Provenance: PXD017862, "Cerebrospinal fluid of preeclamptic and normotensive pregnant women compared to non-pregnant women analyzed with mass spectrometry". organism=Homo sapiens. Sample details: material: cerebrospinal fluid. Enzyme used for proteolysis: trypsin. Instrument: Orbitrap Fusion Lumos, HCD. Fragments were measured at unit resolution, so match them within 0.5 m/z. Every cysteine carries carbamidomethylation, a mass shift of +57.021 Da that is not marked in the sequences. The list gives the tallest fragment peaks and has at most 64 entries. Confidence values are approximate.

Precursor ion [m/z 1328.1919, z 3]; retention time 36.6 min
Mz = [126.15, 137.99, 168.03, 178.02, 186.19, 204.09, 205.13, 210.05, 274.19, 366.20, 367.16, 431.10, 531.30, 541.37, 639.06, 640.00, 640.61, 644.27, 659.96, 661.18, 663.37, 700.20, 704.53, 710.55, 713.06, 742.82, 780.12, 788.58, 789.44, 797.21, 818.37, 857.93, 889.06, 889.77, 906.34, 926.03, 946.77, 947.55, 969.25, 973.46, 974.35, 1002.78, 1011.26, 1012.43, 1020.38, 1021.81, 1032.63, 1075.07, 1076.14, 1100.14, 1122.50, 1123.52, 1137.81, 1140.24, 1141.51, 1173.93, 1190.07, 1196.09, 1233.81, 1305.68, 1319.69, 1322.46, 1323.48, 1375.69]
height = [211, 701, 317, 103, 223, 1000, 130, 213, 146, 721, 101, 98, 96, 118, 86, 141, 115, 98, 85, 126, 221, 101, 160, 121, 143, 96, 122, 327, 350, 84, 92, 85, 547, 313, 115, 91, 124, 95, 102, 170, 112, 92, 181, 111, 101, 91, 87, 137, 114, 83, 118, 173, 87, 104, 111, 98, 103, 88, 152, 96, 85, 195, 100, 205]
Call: CPGCGQGVQ[Deamidated]AGCPGGCVEEEDGGSPAEGCAEAEGCLRR with an M+1 precursor
Conf.: 0.55
Runners-up: CPGCGQ[Deamidated]GVQAGCPGGCVEEEDGGSPAEGCAEAEGCLRR with an M+1 precursor (0.20); another sequence or form (0.25)
Measured neutral mass: 3981.554 Da (M+1 peak)
Explained peaks (first sequence):
889.06: y17(2+)
788.58: y14(2+)
1011.26: y19(2+)
973.46: y8-NH3
704.53: y12(2+)
640.00: y11(2+)
661.18: y5
974.35: y8-NH3 iso1
1140.24: y21(2+)
700.20: b7-NH3
644.27: y5-NH3
531.30: y9(2+)